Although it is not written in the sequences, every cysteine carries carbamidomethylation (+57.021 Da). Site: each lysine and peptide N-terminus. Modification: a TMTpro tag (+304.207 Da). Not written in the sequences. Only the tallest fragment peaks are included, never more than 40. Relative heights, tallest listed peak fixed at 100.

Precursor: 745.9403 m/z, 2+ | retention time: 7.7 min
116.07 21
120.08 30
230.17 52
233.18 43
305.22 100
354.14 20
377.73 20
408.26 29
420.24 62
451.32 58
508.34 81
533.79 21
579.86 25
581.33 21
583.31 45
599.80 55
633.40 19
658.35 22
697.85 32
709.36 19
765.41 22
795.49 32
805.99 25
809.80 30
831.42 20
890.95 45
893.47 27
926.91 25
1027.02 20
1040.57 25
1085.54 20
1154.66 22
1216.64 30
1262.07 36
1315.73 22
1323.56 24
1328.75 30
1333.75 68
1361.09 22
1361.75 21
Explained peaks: intact tag = 305.22, y2 = 508.34, b1 = 420.24, y1 = 451.32, y5 = 795.49, b4-H2O = 765.41
Proposed peptides:
1) DYLSSLGK (99%)
Modified residues: only the fixed ones; Molecular formula: C55[13C]14H113N11[15N]4O20; Calculated monoisotopic mass: 1489.8637 Da; Mass error: +1.5 ppm; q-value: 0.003; Protein: Flotillin-2 (FLOT2, Q14254); Protein positions: 162-169; Cleavage: one end was not made by the enzyme

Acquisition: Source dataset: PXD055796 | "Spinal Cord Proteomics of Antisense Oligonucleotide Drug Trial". The origin of the sample is Homo sapiens. The sample: run type: fraction series; material: spinal cord tissue; extract: high-pH reversed-phase peptide fraction; fraction: 06. Protease for the digest: trypsin. Precursors were fragmented using HCD; instrument: Orbitrap Astral.